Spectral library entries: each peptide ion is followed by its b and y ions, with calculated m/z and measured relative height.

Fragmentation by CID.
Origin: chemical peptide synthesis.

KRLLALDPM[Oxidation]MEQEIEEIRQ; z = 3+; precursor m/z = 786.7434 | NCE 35
256.189	0.01 = b4(2+)
273.156	0.01 = y4(2+)
285.203	0.01 = b2
303.178	0.10 = y2
348.250	0.01 = b6(2+)
394.219	0.01 = y6(2+)
398.287	0.01 = b3
405.763	0.03 = b7(2+)
416.262	0.12 = y3
454.290	0.01 = b8(2+)
458.740	0.01 = y7(2+)
511.371	0.02 = b4
527.807	0.03 = b9(2+)
545.304	0.11 = y4
582.409	0.02 = b5
587.291	0.01 = y9(2+)
593.328	0.05 = b10(2+)
652.811	0.01 = y10(2+)
657.849	0.08 = b11(2+)
674.347	0.22 = y5
695.493	0.08 = b6
721.878	0.08 = b12(2+)
726.329	0.01 = y11(2+)
774.855	0.84 = y12(2+)
787.431	0.01 = y6
810.520	1.00 = b7
832.369	0.02 = y13(2+)
842.942	0.20 = b14(2+)
888.911	0.01 = y14(2+)
907.463	0.11 = b15(2+)
907.572	0.11 = b8
916.473	0.12 = y7
924.429	0.01 = y15(2+)
971.984	0.18 = b16(2+)
980.971	0.01 = y16(2+)
1028.526	0.31 = b17(2+)
1037.513	0.01 = y17(2+)
1044.532	0.11 = y8
1054.608	0.02 = b9
1106.577	0.15 = b18(2+)
1115.564	0.03 = y18(2+)
1173.575	0.05 = y9
1185.648	0.01 = b10
1304.615	0.05 = y10
1314.691	0.02 = b11
1442.749	0.01 = b12
1451.651	0.01 = y11
1548.703	0.01 = y12
1571.792	0.01 = b13
1663.730	0.01 = y13
1684.876	0.01 = b14
1942.961	0.01 = b16

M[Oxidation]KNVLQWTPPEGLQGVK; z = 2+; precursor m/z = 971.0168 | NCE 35
276.138	0.01 = b2
303.203	0.01 = y3
390.181	0.01 = b3
414.235	0.01 = y8(2+)
431.261	0.01 = y4
462.761	0.01 = y9(2+)
489.249	0.02 = b4
509.263	0.01 = b8(2+)
544.345	0.01 = y5
557.789	0.01 = b9(2+)
601.367	0.07 = y6
602.333	0.05 = b5
606.316	0.01 = b10(2+)
606.325	0.01 = y11(2+)
670.354	0.01 = y12(2+)
699.348	0.01 = b12(2+)
726.896	0.02 = y13(2+)
730.392	0.08 = b6
730.409	0.08 = y7
776.430	0.01 = y14(2+)
819.919	0.02 = b14(2+)
827.462	0.06 = y8
833.452	0.02 = y15(2+)
848.430	0.02 = b15(2+)
897.499	0.06 = y16(2+)
897.964	0.06 = b16(2+)
916.471	0.24 = b7
924.515	1.00 = y9
1017.519	0.38 = b8
1025.563	0.34 = y10
1114.571	0.02 = b9
1211.624	0.25 = b10
1211.642	0.25 = y11
1339.700	0.15 = y12
1340.667	0.05 = b11
1397.688	0.01 = b12
1452.785	0.13 = y13
1510.772	0.03 = b13
1551.853	0.04 = y14
1638.831	0.03 = b14
1665.896	0.06 = y15
1793.991	0.01 = y16
1794.921	0.01 = b16

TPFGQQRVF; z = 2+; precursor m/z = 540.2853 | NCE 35
166.086	0.07 = y1
199.108	0.08 = b2
265.155	0.06 = y2
275.161	0.01 = y4(2+)
339.190	0.04 = y5(2+)
346.176	0.15 = b3
367.701	0.01 = y6(2+)
403.198	0.06 = b4
408.212	0.37 = b7(2+)
421.256	0.17 = y3
441.235	0.56 = y7(2+)
457.746	1.00 = b8(2+)
489.761	0.89 = y8(2+)
531.256	0.38 = b5
549.314	0.20 = y4
659.315	0.04 = b6
677.373	0.14 = y5
734.394	0.55 = y6
815.416	0.07 = b7
881.463	0.40 = y7
914.484	0.06 = b8
978.516	0.02 = y8

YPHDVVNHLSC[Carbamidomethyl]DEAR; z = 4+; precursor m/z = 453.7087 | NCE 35
175.119	0.09 = y1
188.103	0.01 = y3(2+)
199.595	0.01 = b3(2+)
246.156	0.32 = y2
257.108	0.13 = b4(2+)
261.123	0.02 = b2
306.642	0.09 = b5(2+)
321.487	0.02 = b8(3+)
325.632	0.02 = y5(2+)
356.177	0.07 = b6(2+)
359.182	0.12 = b9(3+)
369.148	0.02 = y6(2+)
375.199	0.25 = y3
388.193	0.09 = b10(3+)
398.182	0.06 = b3
400.852	0.05 = y10(3+)
413.198	0.02 = b7(2+)
425.690	0.38 = y7(2+)
441.536	1.00 = b11(3+)
472.217	0.04 = y12(3+)
479.879	0.15 = b12(3+)
481.728	0.13 = b8(2+)
490.226	0.17 = y4
494.219	0.02 = y8(2+)
513.209	0.11 = b4
517.904	0.09 = y13(3+)
522.893	0.09 = b13(3+)
538.270	0.09 = b9(2+)
546.572	0.03 = b14(3+)
550.255	0.94 = y14(3+)
551.241	0.26 = y9(2+)
581.786	0.22 = b10(2+)
600.775	0.26 = y10(2+)
612.278	0.07 = b5
650.256	0.16 = y5
650.309	0.16 = y11(2+)
661.801	0.17 = b11(2+)
707.823	0.03 = y12(2+)
711.346	0.06 = b6
719.314	0.29 = b12(2+)
737.288	0.11 = y6
776.352	0.02 = y13(2+)
783.836	0.02 = b13(2+)
819.354	0.01 = b14(2+)
825.389	0.01 = b7
850.372	0.02 = y7
962.448	0.01 = b8
987.431	0.01 = y8

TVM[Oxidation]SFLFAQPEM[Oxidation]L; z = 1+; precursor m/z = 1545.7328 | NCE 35
505.233	0.11 = y4
582.259	0.01 = b5
633.291	0.23 = y5
695.343	0.12 = b6
704.328	0.10 = y6
842.412	0.17 = b7
851.397	0.18 = y7
913.449	0.33 = b8
964.481	0.11 = y8
1041.507	1.00 = b9
1111.549	0.05 = y9
1138.560	0.03 = b10
1198.581	0.07 = y10
1267.603	0.07 = b11
1345.617	0.07 = y11
1414.638	0.32 = b12
1444.685	0.01 = y12

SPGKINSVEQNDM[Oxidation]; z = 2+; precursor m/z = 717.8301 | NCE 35
242.114	0.01 = b3
281.080	0.10 = y2
299.171	0.01 = b6(2+)
370.208	0.08 = b4
392.222	0.01 = b8(2+)
395.123	0.16 = y3
456.743	0.01 = b9(2+)
483.293	0.17 = b5
520.772	0.03 = b10(2+)
523.182	0.22 = y4
577.794	0.04 = b11(2+)
597.277	0.34 = y10(2+)
597.336	0.34 = b6
625.788	0.10 = y11(2+)
635.307	0.45 = b12(2+)
652.224	0.45 = y5
674.314	0.15 = y12(2+)
684.367	0.13 = b7
751.293	0.10 = y6
783.436	1.00 = b8
838.325	0.24 = y7
912.479	0.47 = b9
952.368	0.17 = y8
1040.537	0.26 = b10
1065.452	0.08 = y9
1154.580	0.16 = b11
1193.547	0.02 = y10
1250.568	0.05 = y11
1269.607	0.14 = b12
1347.621	0.01 = y12

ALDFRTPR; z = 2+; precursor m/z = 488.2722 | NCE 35
175.119	0.03 = y1
185.128	0.01 = b2
265.164	0.01 = y4(2+)
272.172	0.03 = y2
300.155	0.02 = b3
302.166	0.01 = b5(2+)
338.698	1.00 = y5(2+)
373.219	0.04 = y3
396.212	0.04 = y6(2+)
401.216	0.01 = b7(2+)
447.224	0.01 = b4
452.754	0.03 = y7(2+)
529.320	0.01 = y4
603.325	0.03 = b5
676.389	0.02 = y5
704.373	0.02 = b6
791.416	0.01 = y6
801.425	0.01 = b7
904.500	0.01 = y7

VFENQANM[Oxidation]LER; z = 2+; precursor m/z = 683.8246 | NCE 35
247.144	0.22 = b2
304.162	0.15 = y2
375.184	0.01 = y6(2+)
376.187	0.16 = b3
417.246	0.30 = y3
439.213	0.01 = y7(2+)
490.230	0.11 = b4
496.235	0.07 = y8(2+)
560.756	0.40 = y9(2+)
564.281	0.30 = y4
618.288	0.32 = b5
634.290	0.24 = y10(2+)
678.324	0.35 = y5
689.325	0.01 = b6
749.361	1.00 = y6
803.368	0.04 = b7
877.420	0.35 = y7
950.404	0.09 = b8
991.463	0.67 = y8
1063.488	0.14 = b9
1120.505	0.39 = y9
1192.530	0.20 = b10
1267.574	0.01 = y10

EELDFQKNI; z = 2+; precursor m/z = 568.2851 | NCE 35
246.145	0.36 = y2
259.092	0.21 = b2
325.187	0.01 = y5(2+)
372.177	0.15 = b3
374.240	0.72 = y3
382.701	0.01 = y6(2+)
439.243	0.18 = y7(2+)
445.716	0.07 = b7(2+)
487.203	0.16 = b4
502.298	1.00 = y4
502.738	1.00 = b8(2+)
503.764	0.87 = y8(2+)
634.272	0.24 = b5
649.367	0.53 = y5
762.330	0.30 = b6
764.394	0.53 = y6
877.478	0.39 = y7
890.425	0.50 = b7
1004.468	0.26 = b8
1006.520	0.21 = y8

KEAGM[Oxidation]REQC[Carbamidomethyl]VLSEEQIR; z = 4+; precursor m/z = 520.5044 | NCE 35
165.095	0.01 = b3(2+)
175.119	0.05 = y1
208.634	0.01 = y3(2+)
230.451	0.01 = b6(3+)
258.145	0.01 = b2
267.123	0.01 = b5(2+)
273.156	0.02 = y4(2+)
273.466	0.02 = b7(3+)
288.203	0.08 = y2
316.152	0.01 = b8(3+)
329.182	0.03 = b3
337.677	0.02 = y5(2+)
345.174	0.01 = b6(2+)
369.495	0.07 = b9(3+)
381.193	0.19 = y6(2+)
386.203	0.01 = b4
402.518	0.29 = b10(3+)
409.695	0.01 = b7(2+)
416.262	0.16 = y3
437.735	0.08 = y7(2+)
440.213	0.37 = b11(3+)
469.224	0.28 = b12(3+)
473.724	0.03 = b8(2+)
487.269	0.02 = y8(2+)
516.260	0.01 = y12(3+)
533.239	0.01 = b5
545.304	0.23 = y4
553.740	0.29 = b9(2+)
555.252	0.22 = b14(3+)
565.271	0.01 = y13(3+)
567.285	0.01 = y9(2+)
584.279	0.01 = y14(3+)
603.274	1.00 = b10(2+)
631.314	0.01 = y10(2+)
635.633	0.11 = b16(3+)
650.972	0.08 = y16(3+)
659.816	0.65 = b11(2+)
674.347	0.13 = y5
689.340	0.01 = b6
703.332	0.17 = b12(2+)
761.379	0.48 = y6
767.853	0.08 = b13(2+)
773.886	0.01 = y12(2+)
818.383	0.01 = b7
832.374	0.02 = b14(2+)
847.403	0.01 = y13(2+)
874.463	0.08 = y7
896.404	0.05 = b15(2+)
911.433	0.01 = y15(2+)
946.441	0.01 = b8
973.531	0.01 = y8
975.954	0.01 = y16(2+)
1133.562	0.01 = y9
1205.540	0.01 = b10

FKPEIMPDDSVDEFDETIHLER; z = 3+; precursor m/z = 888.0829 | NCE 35
276.171	0.03 = b2
277.656	0.01 = y4(2+)
304.162	0.01 = y2
308.179	0.01 = b5(2+)
334.198	0.01 = y5(2+)
373.223	0.01 = b3
384.722	0.01 = y6(2+)
417.246	0.01 = y3
422.225	0.01 = b7(2+)
449.243	0.01 = y7(2+)
502.266	0.01 = b4
506.757	0.01 = y8(2+)
537.252	0.01 = b9(2+)
554.305	0.04 = y4
580.291	0.01 = y9(2+)
580.768	0.01 = b10(2+)
615.350	0.01 = b5
630.302	0.01 = b11(2+)
644.812	0.02 = y10(2+)
667.389	0.02 = y5
687.816	0.01 = b12(2+)
702.326	0.01 = y11(2+)
746.391	0.03 = b6
751.860	0.01 = y12(2+)
752.337	0.01 = b13(2+)
768.436	0.02 = y6
795.376	0.03 = y13(2+)
843.443	0.01 = b7
852.889	0.02 = y14(2+)
897.479	0.02 = y7
910.403	0.01 = y15(2+)
947.906	0.01 = b16(2+)
958.929	0.23 = y16(2+)
998.430	0.01 = b17(2+)
1012.506	0.02 = y8
1024.449	0.12 = y17(2+)
1054.972	0.01 = b18(2+)
1073.497	0.01 = b9
1080.991	0.08 = y18(2+)
1123.502	0.02 = b19(2+)
1159.574	0.02 = y9
1160.529	0.01 = b10
1180.044	0.02 = b20(2+)
1194.039	1.00 = y20(2+)
1244.565	0.02 = b21(2+)
1258.087	0.01 = y21(2+)
1259.598	0.01 = b11
1288.617	0.02 = y10
1374.625	0.01 = b12
1403.644	0.01 = y11
1502.712	0.01 = y12
1503.667	0.01 = b13
1589.744	0.01 = y13
1704.771	0.01 = y14
1765.763	0.01 = b15
1819.798	0.01 = y15
1894.805	0.01 = b16
1916.851	0.01 = y16

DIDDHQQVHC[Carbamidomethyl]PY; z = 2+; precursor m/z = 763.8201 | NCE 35
229.118	0.02 = b2
279.134	0.54 = y2
344.145	0.02 = b3
402.179	0.01 = y6(2+)
439.165	0.53 = y3
459.172	0.02 = b4
466.208	0.01 = y7(2+)
476.212	0.01 = b8(2+)
534.738	0.22 = y8(2+)
544.741	0.22 = b9(2+)
576.224	0.41 = y4
592.251	0.17 = y9(2+)
596.231	0.13 = b5
624.757	1.00 = b10(2+)
649.765	0.37 = y10(2+)
673.283	0.51 = b11(2+)
675.292	0.14 = y5
706.307	0.30 = y11(2+)
724.290	0.26 = b6
803.350	0.12 = y6
852.348	0.29 = b7
931.409	0.12 = y7
951.417	0.79 = b8
1068.468	0.09 = y8
1088.476	0.78 = b9
1183.495	0.03 = y9
1248.506	0.82 = b10
1298.522	0.05 = y10
1345.559	0.04 = b11

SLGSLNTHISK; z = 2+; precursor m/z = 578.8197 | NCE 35
201.123	0.10 = b2
234.145	0.15 = y2
258.145	0.04 = b3
293.171	0.01 = y5(2+)
345.177	0.04 = b4
347.229	0.10 = y3
350.193	0.01 = y6(2+)
406.735	0.03 = y7(2+)
450.251	0.09 = y8(2+)
458.261	0.03 = b5
478.762	1.00 = y9(2+)
484.288	0.11 = y4
505.767	0.01 = b10(2+)
535.304	0.11 = y10(2+)
572.304	0.06 = b6
585.336	0.07 = y5
673.352	0.02 = b7
699.378	0.35 = y6
810.410	0.11 = b8
812.462	0.21 = y7
899.495	0.10 = y8
923.495	0.27 = b9
956.516	0.71 = y9
1010.527	0.09 = b10
1069.600	0.01 = y10

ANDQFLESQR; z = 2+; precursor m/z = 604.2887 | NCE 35
175.119	0.03 = y1
186.087	0.06 = b2
301.114	0.12 = b3
303.178	0.10 = y2
316.672	0.01 = y5(2+)
390.206	0.90 = y6(2+)
390.210	0.90 = y3
429.173	0.13 = b4
454.235	0.03 = y7(2+)
511.749	0.13 = y8(2+)
519.252	1.00 = y4
568.770	0.08 = y9(2+)
576.241	0.29 = b5
632.336	0.87 = y5
689.325	0.28 = b6
779.405	0.75 = y6
818.368	0.29 = b7
905.400	0.04 = b8
907.463	0.21 = y7
1022.490	0.31 = y8
1033.458	0.07 = b9
1136.533	0.01 = y9